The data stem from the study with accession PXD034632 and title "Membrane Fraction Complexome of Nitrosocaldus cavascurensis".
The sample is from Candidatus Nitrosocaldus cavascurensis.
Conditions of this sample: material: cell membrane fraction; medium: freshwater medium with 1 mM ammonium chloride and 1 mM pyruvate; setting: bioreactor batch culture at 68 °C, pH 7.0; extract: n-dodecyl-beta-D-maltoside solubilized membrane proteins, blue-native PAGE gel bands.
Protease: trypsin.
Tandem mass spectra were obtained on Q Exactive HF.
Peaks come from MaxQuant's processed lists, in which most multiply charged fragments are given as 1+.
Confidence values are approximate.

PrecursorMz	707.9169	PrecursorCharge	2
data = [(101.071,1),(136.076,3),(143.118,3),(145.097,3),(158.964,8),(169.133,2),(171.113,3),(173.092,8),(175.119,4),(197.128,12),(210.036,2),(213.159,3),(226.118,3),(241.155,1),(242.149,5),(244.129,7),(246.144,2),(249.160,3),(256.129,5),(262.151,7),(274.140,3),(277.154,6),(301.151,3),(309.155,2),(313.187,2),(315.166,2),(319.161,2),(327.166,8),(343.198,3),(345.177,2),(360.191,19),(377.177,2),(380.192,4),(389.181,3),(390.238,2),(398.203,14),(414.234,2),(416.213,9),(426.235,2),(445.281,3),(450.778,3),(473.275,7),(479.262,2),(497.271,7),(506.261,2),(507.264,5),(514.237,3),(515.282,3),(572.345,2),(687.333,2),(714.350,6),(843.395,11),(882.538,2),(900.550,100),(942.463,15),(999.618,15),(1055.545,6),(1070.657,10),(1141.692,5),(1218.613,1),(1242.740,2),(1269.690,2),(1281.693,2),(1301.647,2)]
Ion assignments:
* 143.118 = int. AV-CO
* 145.097 = a2
* 169.133 = int. VP-CO
* 171.113 = int. AV
* 173.092 = b2
* 175.119 = y1
* 197.128 = int. VP
* 226.118 = int. ATA-H2O
* 242.149 = int. AAV
* 244.129 = int. ATA
* 246.144 = a3
* 256.129 = b3-H2O
* 274.140 = b3
* 315.166 = int. ATAA
* 327.166 = b4-H2O
* 343.198 = int. TAAV
* 345.177 = b4
* 398.203 = b5-H2O
* 416.213 = b5
* 450.778 = y8 2+
* 497.271 = b6-H2O
* 515.282 = b6
* 882.538 = y8-H2O
* 900.550 = y8
* 999.618 = y9
* 1070.657 = y10
* 1141.692 = y11
* 1242.740 = y12
First choice: TATAAVPSTTILLR (prob. 0.90)
Mods: none | Chemical formula: C62H111N17O20 | Calculated mass: 1413.8191 Da | Bonds covered: 6 of 13 | Protein match: Putative adhesin (NCAV_1344, A0A2K5AS86) | Protein positions: 461-474 | Taxon: Candidatus Nitrosocaldus